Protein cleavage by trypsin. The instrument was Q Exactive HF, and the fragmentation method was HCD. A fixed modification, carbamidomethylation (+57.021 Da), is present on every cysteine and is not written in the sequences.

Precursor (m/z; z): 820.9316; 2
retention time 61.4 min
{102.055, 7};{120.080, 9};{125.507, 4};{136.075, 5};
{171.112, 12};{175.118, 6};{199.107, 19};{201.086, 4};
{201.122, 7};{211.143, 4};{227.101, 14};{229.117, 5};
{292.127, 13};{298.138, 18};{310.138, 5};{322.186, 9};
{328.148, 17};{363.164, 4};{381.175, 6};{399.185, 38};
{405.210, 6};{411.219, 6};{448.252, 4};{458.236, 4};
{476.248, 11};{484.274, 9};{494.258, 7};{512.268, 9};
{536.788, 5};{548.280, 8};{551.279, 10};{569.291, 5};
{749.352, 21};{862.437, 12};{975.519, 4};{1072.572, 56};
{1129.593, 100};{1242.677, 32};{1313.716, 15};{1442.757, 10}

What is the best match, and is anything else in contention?
TPEALGPLLSNPEFR
How sure: very strong

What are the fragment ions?
m/z 102.055: imm. E
m/z 120.080: imm. F
m/z 171.112: a2
m/z 175.118: y1
m/z 199.107: b2
m/z 201.086: int(EA)
m/z 201.122: int(LS)
m/z 211.143: int(PL)
m/z 227.101: int(PE)
m/z 298.138: int(PEA)
m/z 310.138: b3-H2O
m/z 322.186: y2
m/z 328.148: b3
m/z 381.175: b4-H2O
m/z 399.185: b4
m/z 411.219: int(PEAL)
m/z 484.274: a5
m/z 494.258: b5-H2O
m/z 512.268: b5
m/z 536.788: y9^2+
m/z 548.280: y4
m/z 551.279: b6-H2O
m/z 569.291: b6
m/z 749.352: y6
m/z 862.437: y7
m/z 975.519: y8
m/z 1072.572: y9
m/z 1129.593: y10
m/z 1242.677: y11
m/z 1313.716: y12
m/z 1442.757: y13

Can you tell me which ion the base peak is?
The m/z 1129.593 peak is y10, meaning the last 10 residues (GPLLSNPEFR), charge 1+.

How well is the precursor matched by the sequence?
Expected m/z 820.9358; deviation -5.1 ppm.

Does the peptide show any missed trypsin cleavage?
None were missed.

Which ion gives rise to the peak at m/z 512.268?
You are looking at b5 at m/z 512.268, which corresponds to the first 5 residues (TPEAL), charge 1+.